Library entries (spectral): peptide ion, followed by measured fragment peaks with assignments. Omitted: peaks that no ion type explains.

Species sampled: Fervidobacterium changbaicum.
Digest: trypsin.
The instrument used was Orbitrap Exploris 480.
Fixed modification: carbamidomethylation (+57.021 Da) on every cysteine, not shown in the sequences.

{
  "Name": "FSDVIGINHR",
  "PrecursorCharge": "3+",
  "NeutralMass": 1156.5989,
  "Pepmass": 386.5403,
  "mz_array": [120.081,596.326,207.112,175.119,709.413,187.108,302.134,426.221,355.208,579.301,215.101,203.065,235.107,175.071,298.669,692.392],
  "intensity_array": [100,32,21,20,14,8,7,7,5,5,5,4,4,3,3,2],
  "assignment": ["imm F","y5","a2","y1","y6","int. DV-CO","int. SDV","y3","y6++","y5-NH3","int. DV","int. SD","b2","int. SD-CO","y5++","y6-NH3"]
}
Est. probability: 0.95